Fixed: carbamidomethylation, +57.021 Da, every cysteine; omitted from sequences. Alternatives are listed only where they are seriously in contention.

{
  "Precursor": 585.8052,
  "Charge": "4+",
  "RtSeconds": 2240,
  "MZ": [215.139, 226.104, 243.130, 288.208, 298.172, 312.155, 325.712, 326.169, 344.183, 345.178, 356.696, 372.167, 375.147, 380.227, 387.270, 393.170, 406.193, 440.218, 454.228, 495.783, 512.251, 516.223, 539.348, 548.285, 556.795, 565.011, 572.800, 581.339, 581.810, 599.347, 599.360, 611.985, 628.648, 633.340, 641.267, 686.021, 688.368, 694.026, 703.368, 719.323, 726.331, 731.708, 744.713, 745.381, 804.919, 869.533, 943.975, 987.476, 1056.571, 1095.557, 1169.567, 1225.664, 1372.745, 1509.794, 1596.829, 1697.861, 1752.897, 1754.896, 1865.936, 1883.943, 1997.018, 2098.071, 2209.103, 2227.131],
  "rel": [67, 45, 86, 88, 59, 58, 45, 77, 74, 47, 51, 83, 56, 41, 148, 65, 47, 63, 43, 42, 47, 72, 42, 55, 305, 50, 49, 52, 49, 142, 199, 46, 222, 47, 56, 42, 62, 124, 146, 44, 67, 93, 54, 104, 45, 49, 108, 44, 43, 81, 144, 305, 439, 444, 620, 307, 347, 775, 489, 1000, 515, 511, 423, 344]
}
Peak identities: 387.270: y3 +LVR, 599.347: y5 +PD, 556.795: y9++, 1225.664: y10 +L, 1372.745: y11 +F, 1509.794: y12 +H, 1596.829: y13 +S, 1697.861: y14 +T, 1754.896: y15 +G, 1883.943: y16 +E, 628.648: y16+++, 1997.018: y17 +I, 2098.071: y18 +T, 2227.131: y19 +E, 243.130: b2 +IE, 344.183: b3 +T, 581.339: y5-H2O, 1095.557: y9-NH3, 548.285: y9-NH3++, 1865.936: y16-H2O, 2209.103: y19-H2O, 326.169: b3-H2O, 215.139: a2, 372.167: internal-SHF, 375.147: internal-EGTS
What it could be: {"IETIEGTSHFLPMERPDLVR": "99%"}
Elemental formula: C103H166N28O32S | Error: -1.1 ppm | Explained intensity: 73% | Protein match: Alpha/beta hydrolase superfamily protein (CCNA_00360, A0A0H3C6M5) | Precursor neutral mass: 2339.192 Da

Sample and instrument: In terms of species, the sample is from Caulobacter vibrioides NA1000. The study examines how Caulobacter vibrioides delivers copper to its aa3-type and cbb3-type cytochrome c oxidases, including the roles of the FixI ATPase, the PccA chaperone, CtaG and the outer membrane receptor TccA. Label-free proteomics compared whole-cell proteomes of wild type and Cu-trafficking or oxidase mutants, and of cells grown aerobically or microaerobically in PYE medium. Conditions of this sample: strain: NA1000; material: whole cells. Proteolysis: trypsin. The instrument used was timsTOF Pro.